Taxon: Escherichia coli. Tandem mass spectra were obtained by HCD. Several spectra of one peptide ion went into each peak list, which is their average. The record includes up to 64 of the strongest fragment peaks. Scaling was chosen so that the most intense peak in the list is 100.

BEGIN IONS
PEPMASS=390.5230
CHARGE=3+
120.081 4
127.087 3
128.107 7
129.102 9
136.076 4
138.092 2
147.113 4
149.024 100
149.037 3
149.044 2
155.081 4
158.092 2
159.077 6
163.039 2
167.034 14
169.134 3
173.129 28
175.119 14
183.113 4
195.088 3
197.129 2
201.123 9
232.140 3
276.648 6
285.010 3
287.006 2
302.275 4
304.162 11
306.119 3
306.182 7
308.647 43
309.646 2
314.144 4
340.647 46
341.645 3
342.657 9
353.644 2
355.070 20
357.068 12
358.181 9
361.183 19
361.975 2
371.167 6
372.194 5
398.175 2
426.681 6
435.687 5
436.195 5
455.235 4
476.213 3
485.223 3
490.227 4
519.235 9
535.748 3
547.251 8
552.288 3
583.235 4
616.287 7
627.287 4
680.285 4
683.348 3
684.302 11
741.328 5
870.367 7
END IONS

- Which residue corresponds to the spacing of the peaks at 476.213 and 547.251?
  Peak-to-peak difference 71.038; matches alanine (A), residue mass 71.037.

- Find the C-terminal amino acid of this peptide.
  G = glycine.

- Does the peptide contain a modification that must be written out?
  None to report.

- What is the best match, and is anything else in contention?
  VTVEGHADERG (prob. 99%)

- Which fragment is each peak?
  a2 (173.129) | b2-H2O (183.113) | b2 (201.123) | y2 (232.140) | y6 2+ (342.657) | y3 (361.183) | y7 2+ (371.167) | y8-H2O 2+ (426.681) | y8 2+ (435.687) | y8 2+ iso1 (436.195) | y4 (476.213) | y9 2+ (485.223) | y10 2+ (535.748) | y5 (547.251) | y6 (684.302) | y7 (741.328) | y8 (870.367)

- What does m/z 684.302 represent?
  The m/z 684.302 peak is y6, meaning the last 6 residues (HADERG), charge 1+.

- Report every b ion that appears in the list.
  b2.